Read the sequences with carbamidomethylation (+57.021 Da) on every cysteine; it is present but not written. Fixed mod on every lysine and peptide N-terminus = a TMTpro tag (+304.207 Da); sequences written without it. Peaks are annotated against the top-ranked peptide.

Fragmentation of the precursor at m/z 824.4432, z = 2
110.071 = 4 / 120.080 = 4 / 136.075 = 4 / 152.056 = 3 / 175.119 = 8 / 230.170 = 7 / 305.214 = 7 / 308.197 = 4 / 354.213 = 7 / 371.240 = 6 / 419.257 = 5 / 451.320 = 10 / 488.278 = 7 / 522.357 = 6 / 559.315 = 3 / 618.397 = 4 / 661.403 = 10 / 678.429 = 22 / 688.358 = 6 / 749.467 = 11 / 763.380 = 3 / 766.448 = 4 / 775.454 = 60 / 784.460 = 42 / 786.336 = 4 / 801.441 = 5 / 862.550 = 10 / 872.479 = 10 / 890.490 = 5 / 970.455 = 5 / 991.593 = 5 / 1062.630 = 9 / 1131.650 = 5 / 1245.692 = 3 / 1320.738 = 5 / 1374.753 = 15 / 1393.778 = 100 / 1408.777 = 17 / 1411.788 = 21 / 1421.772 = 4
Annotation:
y1 +R 175.119
y3 +PV 371.240
y6 +PPL 678.429
y7 +A 749.467
y8 +I 862.550
y9 +E 991.593
y10 +A 1062.630
b1 +N 419.257
b4 +S(+79.97)AE 786.336
b6 +IA 970.455
y3-NH3 354.213
y6-NH3 661.403
y11-H3PO4 1131.650
b2-H3PO4 488.278
b3-H3PO4 559.315
b4-H3PO4 688.358
b5-H3PO4 801.441
b6-H3PO4 872.479
precursor-H3PO4++ 775.454
PPL internal 308.197
cleaved tag 305.214
Possible peptides:
* NS(+79.97)AEIAPPLPVR (prob. 0.99)
PTMs: phosphorylation on S2 | Precursor mass error: +0.1 ppm | Cleavages seen: 8 of 11 | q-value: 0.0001 | Source protein: Dedicator of cytokinesis protein 5 (Dock5, B2RY04) | Taxon: Mus musculus | Order taken from the database: P7-L9, P10-V11

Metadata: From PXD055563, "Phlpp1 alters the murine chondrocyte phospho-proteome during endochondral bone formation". organism=Mus musculus. Experimental condition: material: chondrocytes; extract: phosphopeptide enriched (Fe-NTA); fraction: 05. Peptides were produced with trypsin as the protease. The instrument was Orbitrap Fusion Lumos.